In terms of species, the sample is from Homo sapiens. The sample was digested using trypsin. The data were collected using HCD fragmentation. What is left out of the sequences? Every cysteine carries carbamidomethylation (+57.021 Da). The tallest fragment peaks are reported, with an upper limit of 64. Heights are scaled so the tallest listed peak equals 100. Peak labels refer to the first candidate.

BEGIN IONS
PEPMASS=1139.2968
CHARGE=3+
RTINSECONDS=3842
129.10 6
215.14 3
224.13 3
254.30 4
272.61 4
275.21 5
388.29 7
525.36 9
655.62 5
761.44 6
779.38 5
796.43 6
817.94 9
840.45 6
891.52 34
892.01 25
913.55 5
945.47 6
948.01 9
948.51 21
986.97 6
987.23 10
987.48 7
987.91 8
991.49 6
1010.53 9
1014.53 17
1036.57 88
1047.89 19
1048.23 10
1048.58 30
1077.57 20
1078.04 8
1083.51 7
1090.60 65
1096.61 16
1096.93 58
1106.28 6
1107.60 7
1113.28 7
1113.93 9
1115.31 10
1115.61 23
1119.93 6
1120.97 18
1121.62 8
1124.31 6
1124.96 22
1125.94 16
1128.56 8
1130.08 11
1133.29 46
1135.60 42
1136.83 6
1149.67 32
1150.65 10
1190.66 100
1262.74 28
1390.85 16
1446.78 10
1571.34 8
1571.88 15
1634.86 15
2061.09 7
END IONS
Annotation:
ion	m/z
y1-H2O	129.10
y2	275.21
y3	388.29
y4	525.36
y12^2	761.44
b14^2	817.94
y14^2	891.52
b16^2	948.01
y8	1036.57
b18^2	1077.57
y27^3	1106.28
precursor-H2O^3	1133.29
y9	1149.67
b20^2	1190.66
y10	1262.74
y11	1390.85
b26^2	1571.34
b14	1634.86
Interpretation: VQTERPQPQTLQLDFLMKILPNYHHLKK (90%)
Modifications: none | Elemental formula: C156H251N43O41S | Mass error: +2.6 ppm | Matched intensity: 42% | Cleavages seen: 10 of 27 | Protein: Dynactin subunit 6 (DCTN6, O00399) | Protein positions: 152-179 | Species: Homo sapiens | Neutral mass: 3414.869 Da | Stretches of unproven order: Q2-D14, F15-L16, P21-H24